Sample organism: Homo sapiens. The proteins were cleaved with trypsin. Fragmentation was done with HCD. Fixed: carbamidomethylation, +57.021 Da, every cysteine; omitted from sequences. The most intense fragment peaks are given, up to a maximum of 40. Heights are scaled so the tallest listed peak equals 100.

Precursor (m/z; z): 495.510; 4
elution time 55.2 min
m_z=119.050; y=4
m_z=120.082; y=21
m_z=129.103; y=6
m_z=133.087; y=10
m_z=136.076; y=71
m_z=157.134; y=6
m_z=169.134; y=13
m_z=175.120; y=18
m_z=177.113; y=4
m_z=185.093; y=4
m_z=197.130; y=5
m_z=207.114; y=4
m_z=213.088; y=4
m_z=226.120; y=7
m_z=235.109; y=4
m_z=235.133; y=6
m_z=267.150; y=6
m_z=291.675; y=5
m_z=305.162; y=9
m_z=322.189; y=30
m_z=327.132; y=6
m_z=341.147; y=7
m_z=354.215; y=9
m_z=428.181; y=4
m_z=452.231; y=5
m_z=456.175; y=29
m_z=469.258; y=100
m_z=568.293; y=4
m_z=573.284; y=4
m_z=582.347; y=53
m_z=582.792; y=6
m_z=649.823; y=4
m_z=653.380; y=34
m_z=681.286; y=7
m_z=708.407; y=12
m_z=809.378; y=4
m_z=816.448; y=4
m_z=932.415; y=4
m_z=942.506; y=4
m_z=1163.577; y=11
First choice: DPNEPQKPVSAYALFFR (prob. 0.99)
Chemical formula: C92H135N23O26; Neutral mass: 1978.011 Da; Residues the ladder does not order: D1-P2, P5-Q6, P8-A11
Peak annotations:
* 120.082 = F immonium
* 136.076 = Y immonium
* 169.134 = int. PV-CO
* 175.120 = y1
* 185.093 = a2
* 197.130 = int. PV
* 207.114 = int. AY-CO
* 213.088 = b2
* 226.120 = int. PQ
* 235.109 = int. AY
* 235.133 = y3^2+
* 291.675 = y4^2+
* 305.162 = y2-NH3
* 322.189 = y2
* 327.132 = b3
* 341.147 = int. PNE
* 354.215 = int. PQK
* 428.181 = a4
* 452.231 = y3-NH3
* 456.175 = b4
* 469.258 = y3
* 573.284 = b11-H2O^2+
* 582.347 = y4
* 653.380 = y5
* 681.286 = b6
* 809.378 = b7
* 816.448 = y6
* 1163.577 = b11